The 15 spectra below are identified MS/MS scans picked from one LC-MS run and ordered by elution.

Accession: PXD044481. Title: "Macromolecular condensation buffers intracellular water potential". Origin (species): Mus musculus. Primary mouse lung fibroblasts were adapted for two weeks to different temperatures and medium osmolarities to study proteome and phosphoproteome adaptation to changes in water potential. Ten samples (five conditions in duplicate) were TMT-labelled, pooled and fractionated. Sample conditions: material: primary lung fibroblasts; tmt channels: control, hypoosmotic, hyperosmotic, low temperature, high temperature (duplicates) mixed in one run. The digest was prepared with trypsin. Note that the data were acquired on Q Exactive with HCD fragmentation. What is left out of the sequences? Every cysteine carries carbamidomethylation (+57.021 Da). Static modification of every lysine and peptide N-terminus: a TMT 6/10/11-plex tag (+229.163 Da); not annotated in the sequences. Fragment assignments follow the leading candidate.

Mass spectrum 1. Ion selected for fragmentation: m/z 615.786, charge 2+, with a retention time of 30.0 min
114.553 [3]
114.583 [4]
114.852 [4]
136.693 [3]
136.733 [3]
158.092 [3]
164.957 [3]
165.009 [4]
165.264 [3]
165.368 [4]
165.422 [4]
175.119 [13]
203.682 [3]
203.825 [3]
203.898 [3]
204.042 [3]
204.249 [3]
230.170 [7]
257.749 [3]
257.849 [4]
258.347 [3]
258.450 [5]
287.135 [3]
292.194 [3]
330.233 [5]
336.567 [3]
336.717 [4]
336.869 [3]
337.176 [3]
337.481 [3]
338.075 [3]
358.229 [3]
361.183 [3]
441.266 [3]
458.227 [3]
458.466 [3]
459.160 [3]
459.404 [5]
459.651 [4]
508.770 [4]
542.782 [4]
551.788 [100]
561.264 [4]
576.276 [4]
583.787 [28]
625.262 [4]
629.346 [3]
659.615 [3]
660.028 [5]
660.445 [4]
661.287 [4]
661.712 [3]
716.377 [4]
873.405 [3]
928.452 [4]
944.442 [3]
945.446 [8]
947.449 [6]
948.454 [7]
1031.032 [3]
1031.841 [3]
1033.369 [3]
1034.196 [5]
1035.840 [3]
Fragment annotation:
175.119,y1
625.262,y5
358.229,b2
158.092,y1-NH3
287.135,y2-NH3
561.264,y5-CH4SO
441.266,b3-CH4SO
629.346,b5-CH4SO
716.377,b6-CH4SO
330.233,a2
583.787,prec-CH4SO(2+)
230.170,tag ion
Possible identities:
1. GAM[+15.9949]TSSM[+15.9949]ER [90%]
Backbone bonds with an ion: 3 of 8
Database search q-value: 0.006
Protein: Myelin expression factor 2 (Myef2, Q8C854)
Order taken from the database: G1-A2, M3-T4, S5-E8

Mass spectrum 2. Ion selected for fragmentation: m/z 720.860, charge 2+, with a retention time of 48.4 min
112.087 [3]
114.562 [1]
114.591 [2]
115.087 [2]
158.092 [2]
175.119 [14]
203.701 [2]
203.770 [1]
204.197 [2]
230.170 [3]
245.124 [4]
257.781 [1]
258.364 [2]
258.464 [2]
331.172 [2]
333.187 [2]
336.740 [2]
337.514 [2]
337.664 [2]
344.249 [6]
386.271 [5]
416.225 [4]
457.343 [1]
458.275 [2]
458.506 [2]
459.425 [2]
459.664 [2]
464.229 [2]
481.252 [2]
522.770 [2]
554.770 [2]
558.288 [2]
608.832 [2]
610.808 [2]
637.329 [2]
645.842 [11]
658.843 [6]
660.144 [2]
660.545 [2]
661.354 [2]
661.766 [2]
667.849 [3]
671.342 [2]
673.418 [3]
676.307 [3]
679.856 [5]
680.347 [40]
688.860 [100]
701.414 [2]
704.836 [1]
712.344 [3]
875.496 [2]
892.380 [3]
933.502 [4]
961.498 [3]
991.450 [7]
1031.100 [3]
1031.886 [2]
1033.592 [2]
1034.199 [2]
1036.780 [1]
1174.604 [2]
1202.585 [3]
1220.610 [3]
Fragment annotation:
175.119,y1
333.187,y3
386.271,b1
701.414,b4
961.498,b6
481.252,b6(2+)
554.770,b7(2+)
158.092,y1-NH3
245.124,y2-NH3
416.225,y4-CH4SO
676.307,y6-CH4SO
892.380,y8-CH4SO
991.450,y9-CH4SO
457.343,a2
673.418,a4
933.502,a6
688.860,prec-CH4SO(2+)
712.344,prec-NH3(2+)
112.087,imm R-NH3
230.170,tag ion
Possible identities:
1. RVSEMEM[+15.9949]ASR [85%]
2. RVSEM[+15.9949]EMASR [5%]
The peaks do not settle the modification site.
Backbone bonds with an ion: 5 of 9
Protein: Fibulin-2 (Fbln2, P37889)
Order taken from the database: V2-E4, M5-E6, A8-S9

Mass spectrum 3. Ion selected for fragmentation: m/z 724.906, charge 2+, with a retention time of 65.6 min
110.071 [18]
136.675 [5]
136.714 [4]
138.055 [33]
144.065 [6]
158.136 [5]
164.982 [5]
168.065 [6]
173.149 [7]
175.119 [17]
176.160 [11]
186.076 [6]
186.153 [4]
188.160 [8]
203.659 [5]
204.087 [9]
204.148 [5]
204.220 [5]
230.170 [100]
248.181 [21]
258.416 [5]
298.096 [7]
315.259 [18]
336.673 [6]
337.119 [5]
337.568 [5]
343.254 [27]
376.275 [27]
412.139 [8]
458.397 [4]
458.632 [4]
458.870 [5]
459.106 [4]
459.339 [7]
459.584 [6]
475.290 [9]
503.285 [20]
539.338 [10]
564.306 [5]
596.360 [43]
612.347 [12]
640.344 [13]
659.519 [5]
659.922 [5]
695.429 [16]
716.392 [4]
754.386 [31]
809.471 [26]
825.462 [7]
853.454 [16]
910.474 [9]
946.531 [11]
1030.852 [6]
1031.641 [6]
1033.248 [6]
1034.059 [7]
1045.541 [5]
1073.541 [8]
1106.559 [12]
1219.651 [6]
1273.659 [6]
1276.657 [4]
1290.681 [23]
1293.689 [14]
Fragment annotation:
376.275,y1
539.338,y2
596.360,y3
695.429,y4
809.471,y5
946.531,y6
1106.559,y7
343.254,b1
503.285,b2
640.344,b3
754.386,b4
853.454,b5
910.474,b6
1073.541,b7
315.259,a1
475.290,a2
612.347,a3
825.462,a5
1045.541,a7
716.392,prec-NH3(2+)
298.096,int(CH)
412.139,int(CHN)
110.071,imm H
230.170,tag ion
Possible identities:
1. LCHNVGYK [99%]
Backbone bonds with an ion: 7 of 7
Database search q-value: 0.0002
Protein: Secreted frizzled-related protein 1 (Sfrp1, Q8C4U3)
Order taken from the database: none

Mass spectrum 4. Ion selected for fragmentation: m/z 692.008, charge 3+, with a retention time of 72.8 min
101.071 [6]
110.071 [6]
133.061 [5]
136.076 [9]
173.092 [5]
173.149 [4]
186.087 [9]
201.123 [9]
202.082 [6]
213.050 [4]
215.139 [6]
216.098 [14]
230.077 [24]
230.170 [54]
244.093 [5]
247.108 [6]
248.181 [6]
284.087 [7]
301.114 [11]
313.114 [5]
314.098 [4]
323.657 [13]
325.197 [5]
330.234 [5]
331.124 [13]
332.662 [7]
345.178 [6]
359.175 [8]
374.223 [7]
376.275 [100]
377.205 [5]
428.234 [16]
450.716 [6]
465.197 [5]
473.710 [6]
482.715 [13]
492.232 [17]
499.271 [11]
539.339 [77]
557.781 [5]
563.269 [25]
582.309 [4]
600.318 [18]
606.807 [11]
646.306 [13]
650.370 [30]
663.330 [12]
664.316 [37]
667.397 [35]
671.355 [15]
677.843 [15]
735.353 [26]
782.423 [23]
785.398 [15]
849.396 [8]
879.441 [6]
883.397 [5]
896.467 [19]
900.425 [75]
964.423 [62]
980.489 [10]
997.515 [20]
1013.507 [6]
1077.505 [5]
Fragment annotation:
376.275,y1
539.339,y2
667.397,y3
782.423,y4
896.467,y5
997.515,y6
377.205,b1
492.232,b2
563.269,b3
664.316,b4
735.353,b5
849.396,b6
964.423,b7
1077.505,b8
650.370,y3-NH3
879.441,y5-NH3
980.489,y6-NH3
428.234,b2-CH4SO
499.271,b3-CH4SO
600.318,b4-CH4SO
646.306,b4-H2O
671.355,b5-CH4SO
785.398,b6-CH4SO
900.425,b7-CH4SO
1013.507,b8-CH4SO
173.092,int(AT)
186.087,int(AN)
202.082,int(ND-CO)
215.139,int(IT)
216.098,int(TN)
230.077,int(ND)
244.093,int(DQ)
301.114,int(AND)
313.114,int(TND-H2O)
331.124,int(TND)
101.071,imm Q
136.076,imm Y
230.170,tag ion
Possible identities:
1. M[+15.9949]DATANDITNDQYK [99%]
Backbone bonds with an ion: 13 of 13
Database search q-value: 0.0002
Protein: Protein disulfide-isomerase A4 (Pdia4, P08003)
Order taken from the database: none

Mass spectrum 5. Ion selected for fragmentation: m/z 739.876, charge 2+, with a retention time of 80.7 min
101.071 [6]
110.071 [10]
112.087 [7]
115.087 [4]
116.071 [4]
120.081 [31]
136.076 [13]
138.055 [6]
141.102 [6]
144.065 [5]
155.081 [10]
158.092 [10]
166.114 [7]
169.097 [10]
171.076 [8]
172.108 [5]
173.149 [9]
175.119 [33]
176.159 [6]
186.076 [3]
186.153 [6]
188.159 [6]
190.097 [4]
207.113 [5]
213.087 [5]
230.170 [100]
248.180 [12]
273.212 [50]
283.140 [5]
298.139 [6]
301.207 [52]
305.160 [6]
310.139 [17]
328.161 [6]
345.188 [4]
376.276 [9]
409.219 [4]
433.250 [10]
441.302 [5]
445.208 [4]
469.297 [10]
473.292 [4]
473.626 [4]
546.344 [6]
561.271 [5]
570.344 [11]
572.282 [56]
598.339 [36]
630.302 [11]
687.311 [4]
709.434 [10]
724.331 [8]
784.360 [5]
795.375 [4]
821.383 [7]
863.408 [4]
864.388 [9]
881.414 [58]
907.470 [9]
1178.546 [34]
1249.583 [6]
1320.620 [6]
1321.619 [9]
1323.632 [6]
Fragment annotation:
175.119,y1
409.219,y3
572.282,y4
687.311,y5
784.360,y6
881.414,y7
1178.546,y10
301.207,b1
469.297,b3
598.339,b4
907.470,b7
158.092,y1-NH3
305.160,y2-NH3
863.408,y7-H2O
864.388,y7-NH3
273.212,a1
441.302,a3
570.344,a4
141.102,int(PA-CO)
169.097,int(PA)
213.087,int(PD)
298.139,int(PAE)
310.139,int(PPD)
112.087,imm R-NH3
120.081,imm F
136.076,imm Y
230.170,tag ion
Possible identities:
1. APAEPPDYSFR [99%]
Backbone bonds with an ion: 8 of 10
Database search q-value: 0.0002
Protein: Centrosomal protein of 170 kDa protein B (Cep170b, Q80U49)
Order taken from the database: P2-A3, S9-F10

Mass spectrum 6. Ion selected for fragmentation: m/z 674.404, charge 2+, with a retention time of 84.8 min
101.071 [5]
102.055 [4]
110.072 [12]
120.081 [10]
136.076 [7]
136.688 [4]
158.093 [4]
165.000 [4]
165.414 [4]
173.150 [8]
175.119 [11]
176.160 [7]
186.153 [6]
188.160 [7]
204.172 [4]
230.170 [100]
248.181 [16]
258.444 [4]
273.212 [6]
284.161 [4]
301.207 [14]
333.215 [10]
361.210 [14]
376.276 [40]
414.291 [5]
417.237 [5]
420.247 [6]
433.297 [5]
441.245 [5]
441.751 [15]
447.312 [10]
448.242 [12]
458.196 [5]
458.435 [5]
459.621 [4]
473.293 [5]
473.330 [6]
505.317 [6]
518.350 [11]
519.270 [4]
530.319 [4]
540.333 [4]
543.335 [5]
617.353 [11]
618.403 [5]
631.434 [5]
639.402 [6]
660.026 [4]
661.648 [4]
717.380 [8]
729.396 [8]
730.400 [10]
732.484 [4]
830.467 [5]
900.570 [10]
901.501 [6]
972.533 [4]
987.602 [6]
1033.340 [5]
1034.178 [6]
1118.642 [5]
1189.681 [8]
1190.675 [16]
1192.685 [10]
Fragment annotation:
376.276,y1
447.312,y2
518.350,y3
631.434,y4
732.484,y5
900.570,y7
987.602,y8
361.210,b1
448.242,b2
717.380,b5
830.467,b6
901.501,b7
972.533,b8
333.215,a1
420.247,a2
230.170,tag ion
Possible identities:
1. MSPATIAAK [99%]
Backbone bonds with an ion: 7 of 8
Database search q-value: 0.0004
Protein: Protein MTSS 2 (Mtss2, Q6P9S0)
Order taken from the database: P3-A4

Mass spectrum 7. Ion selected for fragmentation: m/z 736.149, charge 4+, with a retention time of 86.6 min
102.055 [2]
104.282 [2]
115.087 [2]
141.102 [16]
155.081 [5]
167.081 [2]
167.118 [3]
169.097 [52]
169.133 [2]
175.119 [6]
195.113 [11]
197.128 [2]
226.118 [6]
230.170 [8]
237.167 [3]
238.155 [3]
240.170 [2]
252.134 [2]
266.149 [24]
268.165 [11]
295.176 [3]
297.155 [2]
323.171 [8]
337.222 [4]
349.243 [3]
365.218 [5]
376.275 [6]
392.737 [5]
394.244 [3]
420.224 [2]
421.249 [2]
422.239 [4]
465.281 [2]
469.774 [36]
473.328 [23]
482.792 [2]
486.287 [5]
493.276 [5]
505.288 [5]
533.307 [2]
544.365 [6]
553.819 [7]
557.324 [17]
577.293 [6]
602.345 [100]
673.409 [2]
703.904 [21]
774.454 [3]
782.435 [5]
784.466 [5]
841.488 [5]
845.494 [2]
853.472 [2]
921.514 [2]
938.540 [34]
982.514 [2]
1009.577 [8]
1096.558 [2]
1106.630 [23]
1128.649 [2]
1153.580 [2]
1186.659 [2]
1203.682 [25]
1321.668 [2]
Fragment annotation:
376.275,y1
473.328,y2
237.167,y2(2+)
544.365,y3
673.409,y4
774.454,y5
845.494,y6
1128.649,y9
486.287,b3
557.324,b4
782.435,b6
853.472,b7
982.514,b8
1096.558,b9
1153.580,b10
1321.668,b12
102.055,imm E
230.170,tag ion
Possible identities:
1. QGAAPQAENGPAPGPAVAPSVATEAPK [90%]
Backbone bonds with an ion: 15 of 26
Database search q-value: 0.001
Protein: Spliceosome associated factor 3, U4/U6 recycling protein (Sart3, Q9JLI8)
Order taken from the database: Q1-A3, P5-Q6, P11-A12, P13-A18, P19-V21

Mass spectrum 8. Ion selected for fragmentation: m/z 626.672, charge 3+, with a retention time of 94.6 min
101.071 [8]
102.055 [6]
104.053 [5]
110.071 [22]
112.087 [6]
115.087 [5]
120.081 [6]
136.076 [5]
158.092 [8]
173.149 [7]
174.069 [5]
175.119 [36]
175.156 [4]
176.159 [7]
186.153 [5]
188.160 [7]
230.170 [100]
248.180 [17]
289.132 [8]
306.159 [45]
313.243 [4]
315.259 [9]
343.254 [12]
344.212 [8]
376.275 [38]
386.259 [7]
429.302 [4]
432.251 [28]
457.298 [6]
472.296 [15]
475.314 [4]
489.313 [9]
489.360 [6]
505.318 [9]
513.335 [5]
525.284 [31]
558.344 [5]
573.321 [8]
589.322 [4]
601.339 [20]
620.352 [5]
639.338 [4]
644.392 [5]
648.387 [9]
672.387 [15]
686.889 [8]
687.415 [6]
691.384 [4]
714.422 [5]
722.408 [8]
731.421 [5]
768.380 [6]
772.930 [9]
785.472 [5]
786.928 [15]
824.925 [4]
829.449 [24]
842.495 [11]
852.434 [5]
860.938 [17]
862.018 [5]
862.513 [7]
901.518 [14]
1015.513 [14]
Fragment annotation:
175.119,y1
306.159,y2
432.251,y5(2+)
525.284,y7(2+)
639.338,y9(2+)
768.380,y11(2+)
343.254,b1
472.296,b2
601.339,b3
714.422,b4
829.449,b5
1015.513,b7
686.889,b8(2+)
722.408,b9(2+)
786.928,b10(2+)
158.092,y1-NH3
289.132,y2-NH3
315.259,a1
429.302,int(KA)
558.344,int(KAE)
102.055,imm E
104.053,imm M
112.087,imm R-NH3
230.170,tag ion
Possible identities:
1. LEELDADKAEMR [99%]
Backbone bonds with an ion: 10 of 11
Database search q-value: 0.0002
Protein: ATP-binding cassette sub-family F member 2 (Abcf2, Q99LE6)
Order taken from the database: A6-D7

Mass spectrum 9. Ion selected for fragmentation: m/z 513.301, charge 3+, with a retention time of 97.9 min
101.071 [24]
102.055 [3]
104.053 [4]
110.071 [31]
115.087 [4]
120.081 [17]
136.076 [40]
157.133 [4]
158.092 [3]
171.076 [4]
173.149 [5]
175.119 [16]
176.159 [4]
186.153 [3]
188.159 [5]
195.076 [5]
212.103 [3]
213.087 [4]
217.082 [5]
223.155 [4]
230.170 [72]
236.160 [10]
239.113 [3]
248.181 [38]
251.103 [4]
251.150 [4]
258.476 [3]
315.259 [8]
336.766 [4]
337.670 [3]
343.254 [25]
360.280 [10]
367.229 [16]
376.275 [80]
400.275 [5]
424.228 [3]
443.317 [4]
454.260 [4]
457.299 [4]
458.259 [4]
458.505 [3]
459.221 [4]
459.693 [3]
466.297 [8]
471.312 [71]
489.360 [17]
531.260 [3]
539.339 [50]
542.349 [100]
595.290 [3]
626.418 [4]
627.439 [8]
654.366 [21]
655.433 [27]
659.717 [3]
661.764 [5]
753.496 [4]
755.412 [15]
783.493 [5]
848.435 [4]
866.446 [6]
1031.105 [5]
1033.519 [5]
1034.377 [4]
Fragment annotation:
376.275,y1
539.339,y2
654.366,y3
755.412,y4
343.254,b1
471.312,b2
542.349,b3
655.433,b4
783.493,b5
866.446,y5-NH3
315.259,a1
443.317,a2
627.439,a4
217.082,int(TD)
101.071,imm Q
136.076,imm Y
230.170,tag ion
Possible identities:
1. LQALQTDYK [90%]
Backbone bonds with an ion: 8 of 8
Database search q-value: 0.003
Protein: FYVE and coiled-coil domain-containing protein 1 (Fyco1, Q8VDC1)
Order taken from the database: none

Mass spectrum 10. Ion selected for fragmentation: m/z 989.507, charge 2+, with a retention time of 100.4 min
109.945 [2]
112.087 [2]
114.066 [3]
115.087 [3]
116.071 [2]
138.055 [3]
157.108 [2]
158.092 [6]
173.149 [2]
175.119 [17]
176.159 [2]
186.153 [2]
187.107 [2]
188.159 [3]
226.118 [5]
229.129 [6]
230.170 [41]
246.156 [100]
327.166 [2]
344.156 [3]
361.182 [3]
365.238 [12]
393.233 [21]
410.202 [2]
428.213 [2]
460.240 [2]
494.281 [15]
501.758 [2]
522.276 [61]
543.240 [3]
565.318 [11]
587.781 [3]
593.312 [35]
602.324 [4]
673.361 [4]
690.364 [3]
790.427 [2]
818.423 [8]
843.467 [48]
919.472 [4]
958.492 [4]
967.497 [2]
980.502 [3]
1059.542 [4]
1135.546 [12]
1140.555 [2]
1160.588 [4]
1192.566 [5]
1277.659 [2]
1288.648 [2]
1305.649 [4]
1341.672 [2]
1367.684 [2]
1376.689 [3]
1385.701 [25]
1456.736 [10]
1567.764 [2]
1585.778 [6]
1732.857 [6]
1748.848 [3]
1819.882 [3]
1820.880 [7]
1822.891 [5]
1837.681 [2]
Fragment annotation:
175.119,y1
246.156,y2
361.182,y3
602.324,y6
673.361,y7
843.467,y9
958.492,y10
1059.542,y11
1160.588,y12
1288.648,y13
1385.701,y14
1456.736,y15
1585.778,y16
393.233,b1
522.276,b2
593.312,b3
690.364,b4
818.423,b5
919.472,b6
1135.546,b8
1192.566,b9
1305.649,b10
1376.689,b11
1732.857,b15
157.108,y1-H2O
158.092,y1-NH3
229.129,y2-NH3
344.156,y3-NH3
1367.684,y14-H2O
1567.764,y16-H2O
365.238,a1
494.281,a2
565.318,a3
790.427,a5
1277.659,a10
980.502,prec-H2O(2+)
226.118,int(PQ)
327.166,int(PQT)
428.213,int(PQTT)
543.240,int(PQTTD)
112.087,imm R-NH3
230.170,tag ion
Possible identities:
1. YEAPQTTDGLAGALDAR [99%]
Backbone bonds with an ion: 14 of 16
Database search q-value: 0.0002
Protein: Target of Myb1 membrane trafficking protein (Tom1, O88746)
Order taken from the database: G12-L14

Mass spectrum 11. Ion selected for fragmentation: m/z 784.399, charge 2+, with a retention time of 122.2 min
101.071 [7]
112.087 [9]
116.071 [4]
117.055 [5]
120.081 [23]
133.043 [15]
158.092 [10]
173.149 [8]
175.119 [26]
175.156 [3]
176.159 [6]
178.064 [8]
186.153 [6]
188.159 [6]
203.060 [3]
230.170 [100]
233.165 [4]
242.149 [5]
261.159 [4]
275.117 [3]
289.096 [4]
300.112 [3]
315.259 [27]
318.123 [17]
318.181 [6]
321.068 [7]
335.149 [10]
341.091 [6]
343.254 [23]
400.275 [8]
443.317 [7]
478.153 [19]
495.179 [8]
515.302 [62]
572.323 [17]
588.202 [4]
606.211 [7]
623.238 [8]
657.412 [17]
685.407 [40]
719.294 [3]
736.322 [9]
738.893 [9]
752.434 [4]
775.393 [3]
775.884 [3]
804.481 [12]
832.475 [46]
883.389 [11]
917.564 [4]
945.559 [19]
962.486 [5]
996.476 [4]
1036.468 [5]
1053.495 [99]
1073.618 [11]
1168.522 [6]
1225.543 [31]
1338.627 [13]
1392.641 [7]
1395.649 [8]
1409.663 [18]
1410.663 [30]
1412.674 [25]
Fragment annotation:
175.119,y1
335.149,y2
495.179,y3
623.238,y4
736.322,y5
883.389,y6
996.476,y7
1053.495,y8
1168.522,y9
1225.543,y10
343.254,b1
400.275,b2
515.302,b3
572.323,b4
685.407,b5
832.475,b6
945.559,b7
1073.618,b8
158.092,y1-NH3
318.123,y2-NH3
478.153,y3-NH3
606.211,y4-NH3
719.294,y5-NH3
1036.468,y8-NH3
315.259,a1
657.412,a5
804.481,a6
917.564,a7
775.393,prec-H2O(2+)
775.884,prec-NH3(2+)
233.165,int(LF-CO)
242.149,int(LQ)
261.159,int(LF)
289.096,int(QC)
318.181,int(GLF)
321.068,int(CC)
101.071,imm Q
112.087,imm R-NH3
120.081,imm F
133.043,imm C(cam)
230.170,tag ion
Possible identities:
1. LGDGLFLQCCR [99%]
Backbone bonds with an ion: 10 of 10
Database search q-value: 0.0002
Protein: Isocitrate dehydrogenase [NAD] subunit gamma 1, mitochondrial (Idh3g, P70404)
Order taken from the database: none

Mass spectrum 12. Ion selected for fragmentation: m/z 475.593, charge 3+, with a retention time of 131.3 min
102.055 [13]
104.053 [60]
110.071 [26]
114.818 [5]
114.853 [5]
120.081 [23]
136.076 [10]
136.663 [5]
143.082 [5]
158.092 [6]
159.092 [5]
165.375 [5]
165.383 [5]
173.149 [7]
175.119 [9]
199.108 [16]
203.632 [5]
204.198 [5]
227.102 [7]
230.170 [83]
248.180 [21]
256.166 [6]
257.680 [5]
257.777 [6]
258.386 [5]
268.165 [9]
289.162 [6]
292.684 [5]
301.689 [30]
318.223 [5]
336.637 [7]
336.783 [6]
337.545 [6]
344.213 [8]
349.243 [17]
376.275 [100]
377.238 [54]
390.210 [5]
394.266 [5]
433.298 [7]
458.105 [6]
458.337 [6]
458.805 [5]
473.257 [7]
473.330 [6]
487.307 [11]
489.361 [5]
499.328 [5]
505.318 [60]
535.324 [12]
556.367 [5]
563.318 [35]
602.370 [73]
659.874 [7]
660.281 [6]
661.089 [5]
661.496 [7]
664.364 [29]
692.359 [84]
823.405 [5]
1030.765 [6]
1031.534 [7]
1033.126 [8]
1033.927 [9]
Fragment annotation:
376.275,y1
505.318,y2
602.370,y3
301.689,y3(2+)
377.238,b1
563.318,b2
692.359,b3
823.405,b4
487.307,y2-H2O
292.684,y3-H2O(2+)
349.243,a1
535.324,a2
664.364,a3
199.108,int(PE-CO)
227.102,int(PE)
102.055,imm E
104.053,imm M
120.081,imm F
159.092,imm W
230.170,tag ion
Possible identities:
1. FWEMPEK [98%]
Backbone bonds with an ion: 6 of 6
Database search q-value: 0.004
Protein: ESF1 homolog (Esf1, Q3V1V3)
Order taken from the database: none

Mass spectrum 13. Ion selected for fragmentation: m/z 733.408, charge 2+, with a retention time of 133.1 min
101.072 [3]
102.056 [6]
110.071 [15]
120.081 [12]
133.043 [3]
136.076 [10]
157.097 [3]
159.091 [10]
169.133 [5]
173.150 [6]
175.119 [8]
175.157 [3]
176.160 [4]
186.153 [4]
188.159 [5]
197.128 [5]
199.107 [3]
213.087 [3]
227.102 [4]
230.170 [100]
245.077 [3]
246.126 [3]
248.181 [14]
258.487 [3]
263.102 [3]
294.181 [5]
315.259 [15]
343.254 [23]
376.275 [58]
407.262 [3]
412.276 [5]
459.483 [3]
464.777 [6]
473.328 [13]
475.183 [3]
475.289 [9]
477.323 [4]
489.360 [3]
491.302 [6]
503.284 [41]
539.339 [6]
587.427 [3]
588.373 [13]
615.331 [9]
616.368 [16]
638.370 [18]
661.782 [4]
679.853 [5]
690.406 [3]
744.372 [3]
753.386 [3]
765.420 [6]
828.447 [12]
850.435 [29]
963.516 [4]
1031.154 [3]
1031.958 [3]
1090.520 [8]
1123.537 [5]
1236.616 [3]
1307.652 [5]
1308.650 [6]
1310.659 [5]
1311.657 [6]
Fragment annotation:
376.275,y1
491.302,y2
638.370,y3
343.254,b1
503.284,b2
616.368,b3
828.447,b5
315.259,a1
475.289,a2
588.373,a3
213.087,int(PD)
263.102,int(DF)
475.183,int(PDFD)
120.081,imm F
133.043,imm C(cam)
230.170,tag ion
Possible identities:
1. LCLPDFDK [99%]
Backbone bonds with an ion: 6 of 7
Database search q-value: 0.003
Order taken from the database: P4-D5

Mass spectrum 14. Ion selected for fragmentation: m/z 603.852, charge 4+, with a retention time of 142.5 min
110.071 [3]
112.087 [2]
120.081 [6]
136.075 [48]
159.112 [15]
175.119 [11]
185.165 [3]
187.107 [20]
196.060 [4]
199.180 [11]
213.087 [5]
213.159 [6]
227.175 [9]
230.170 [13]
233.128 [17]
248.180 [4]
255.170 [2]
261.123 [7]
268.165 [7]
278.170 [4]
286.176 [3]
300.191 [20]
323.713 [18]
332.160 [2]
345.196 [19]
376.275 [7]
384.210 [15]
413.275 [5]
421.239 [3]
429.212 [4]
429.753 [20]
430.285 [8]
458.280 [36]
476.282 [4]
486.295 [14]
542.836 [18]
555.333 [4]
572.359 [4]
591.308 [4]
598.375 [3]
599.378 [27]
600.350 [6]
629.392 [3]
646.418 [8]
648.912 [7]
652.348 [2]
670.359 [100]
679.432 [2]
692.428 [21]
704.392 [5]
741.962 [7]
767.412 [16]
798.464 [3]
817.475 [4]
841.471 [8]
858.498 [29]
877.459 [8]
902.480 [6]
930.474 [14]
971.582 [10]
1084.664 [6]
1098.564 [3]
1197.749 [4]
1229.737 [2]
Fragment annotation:
175.119,y1
646.418,y3
323.713,y3(2+)
858.498,y5
429.753,y5(2+)
971.582,y6
486.295,y6(2+)
1084.664,y7
542.836,y7(2+)
1197.749,y8
599.378,y8(2+)
648.912,y9(2+)
692.428,y10(2+)
741.962,y11(2+)
345.196,b1
458.280,b2
555.333,b3
670.359,b4
767.412,b5
930.474,b6
629.392,y3-NH3
841.471,y5-NH3
421.239,y5-NH3(2+)
652.348,b4-H2O
1098.564,b8-H2O
430.285,a2
902.480,a6
159.112,int(VS-CO)
185.165,int(VL-CO)
187.107,int(VS)
199.180,int(LL-CO)
213.087,int(PD)
213.159,int(VL)
227.175,int(LL)
233.128,int(PY-CO)
261.123,int(PY)
268.165,int(VSV-H2O)
286.176,int(VSV)
300.191,int(SVL)
413.275,int(SVLL)
112.087,imm R-NH3
136.075,imm Y
230.170,tag ion
Possible identities:
1. DLPDPYVSVLLLPDKNR [99%]
Backbone bonds with an ion: 14 of 16
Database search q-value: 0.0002
Protein: Extended synaptotagmin-1 (Esyt1, Q3U7R1)
Order taken from the database: P13-D14, K15-N16

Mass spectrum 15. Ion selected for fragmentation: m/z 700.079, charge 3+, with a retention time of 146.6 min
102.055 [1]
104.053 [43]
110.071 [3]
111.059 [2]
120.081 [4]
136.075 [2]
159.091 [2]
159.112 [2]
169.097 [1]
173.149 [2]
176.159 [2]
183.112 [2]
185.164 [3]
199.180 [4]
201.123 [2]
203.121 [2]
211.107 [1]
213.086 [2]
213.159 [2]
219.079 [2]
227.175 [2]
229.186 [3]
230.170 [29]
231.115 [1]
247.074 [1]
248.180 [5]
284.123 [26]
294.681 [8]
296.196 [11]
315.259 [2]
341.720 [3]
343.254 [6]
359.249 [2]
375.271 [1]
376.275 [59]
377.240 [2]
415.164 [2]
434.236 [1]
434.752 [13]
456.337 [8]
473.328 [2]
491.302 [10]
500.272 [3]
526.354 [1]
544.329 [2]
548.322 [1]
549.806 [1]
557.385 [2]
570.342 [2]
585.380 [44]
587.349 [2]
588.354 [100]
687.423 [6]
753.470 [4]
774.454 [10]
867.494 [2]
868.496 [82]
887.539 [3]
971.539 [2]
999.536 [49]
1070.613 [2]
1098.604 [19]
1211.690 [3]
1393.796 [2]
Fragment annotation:
376.275,y1
491.302,y2
588.354,y3
294.681,y3(2+)
687.423,y4
774.454,y5
887.539,y6
343.254,b1
456.337,b2
585.380,b3
753.470,b5
868.496,b6
999.536,b7
1098.604,b8
1211.690,b9
359.249,y1-NH3
570.342,y3-H2O
1393.796,b11-H2O
315.259,a1
557.385,a3
971.539,a7
1070.613,a8
169.097,int(PA)
183.112,int(LS-H2O)
185.164,int(VL-CO)
199.180,int(LL-CO)
201.123,int(LS)
203.121,int(MV-CO)
213.086,int(PD)
213.159,int(VL)
219.079,int(DM-CO)
227.175,int(LL)
231.115,int(MV)
247.074,int(DM)
284.123,int(PAD)
415.164,int(PADM)
102.055,imm E
104.053,imm M
230.170,tag ion
Possible identities:
1. LLEPADMVLLSVPDK [99%]
Backbone bonds with an ion: 13 of 14
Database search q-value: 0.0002
Protein: EH domain-binding protein 1-like protein 1 (Ehbp1l1, Q99MS7)
Order taken from the database: P4-A5